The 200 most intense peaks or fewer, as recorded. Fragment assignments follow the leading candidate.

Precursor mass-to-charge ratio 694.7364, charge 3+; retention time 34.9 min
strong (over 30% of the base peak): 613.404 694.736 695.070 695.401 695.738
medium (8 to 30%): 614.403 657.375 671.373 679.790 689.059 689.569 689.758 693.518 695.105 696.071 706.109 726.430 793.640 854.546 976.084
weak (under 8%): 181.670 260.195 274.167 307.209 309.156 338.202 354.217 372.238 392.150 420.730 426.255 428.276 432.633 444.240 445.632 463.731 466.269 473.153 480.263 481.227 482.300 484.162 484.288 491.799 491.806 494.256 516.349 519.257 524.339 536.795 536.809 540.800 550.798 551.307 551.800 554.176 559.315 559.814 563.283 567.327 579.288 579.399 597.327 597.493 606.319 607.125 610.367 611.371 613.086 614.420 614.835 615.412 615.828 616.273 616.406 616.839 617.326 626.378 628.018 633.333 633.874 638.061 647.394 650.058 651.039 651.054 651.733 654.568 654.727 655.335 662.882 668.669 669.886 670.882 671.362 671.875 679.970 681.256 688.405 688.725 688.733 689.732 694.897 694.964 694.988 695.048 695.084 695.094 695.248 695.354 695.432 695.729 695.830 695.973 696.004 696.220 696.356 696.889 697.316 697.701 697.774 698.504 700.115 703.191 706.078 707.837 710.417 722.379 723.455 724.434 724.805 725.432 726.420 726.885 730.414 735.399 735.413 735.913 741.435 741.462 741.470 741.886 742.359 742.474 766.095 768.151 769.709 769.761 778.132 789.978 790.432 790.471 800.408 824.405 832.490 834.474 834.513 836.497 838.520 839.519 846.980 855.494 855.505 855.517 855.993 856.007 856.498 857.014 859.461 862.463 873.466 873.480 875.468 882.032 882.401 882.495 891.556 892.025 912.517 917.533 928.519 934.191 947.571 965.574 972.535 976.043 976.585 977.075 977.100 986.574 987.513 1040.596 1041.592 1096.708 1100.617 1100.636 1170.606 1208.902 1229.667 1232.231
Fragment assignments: y2 at 260.195, y6(2+) at 307.209, int(KLQN) at 484.288, y9(2+) at 491.806, b9(2+) at 494.256, y5 at 516.349, b10(2+) at 550.798, b11-NH3(2+) at 606.319, y6 at 613.404, y6 13C at 614.403, b11(2+) at 614.835, y6 13C2 at 615.412, y18(3+) at 651.054, b12(2+) at 671.373, b12(2+) 13C at 671.875, p-H2O(3+) at 688.725, p-NH3(3+) at 689.059, p(3+) at 694.736, y7-NH3 at 724.434, b13-NH3(2+) at 726.885, b13(2+) at 735.399, y7 at 741.462, y14(2+) at 789.978, y15-NH3(2+) at 846.980, y8 at 854.546, y15(2+) at 855.505, y15(2+) 13C at 856.007, b8 at 873.466, y17(2+) at 947.571, y9-NH3 at 965.574, b18(2+) at 976.043, y18(2+) at 976.084, y18(2+) 13C at 976.585, b9 at 987.513, b10 at 1100.617
Putative peptide: MGLAMKLQNLQLQPGKAKL [99%]
Elemental formula: C92H164N26O24S2
Theoretical neutral mass: 2081.1853 Da
Cleavages seen: 13 of 18
Protein: Sterol carrier protein 2 (Scp2, P32020)

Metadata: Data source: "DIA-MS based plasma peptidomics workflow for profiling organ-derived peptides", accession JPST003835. Organism of origin: Mus musculus. Sample details: material: liver; extract: endogenous peptide extract. No protease was used to prepare these peptides. Acquisition instrument: timsTOF HT.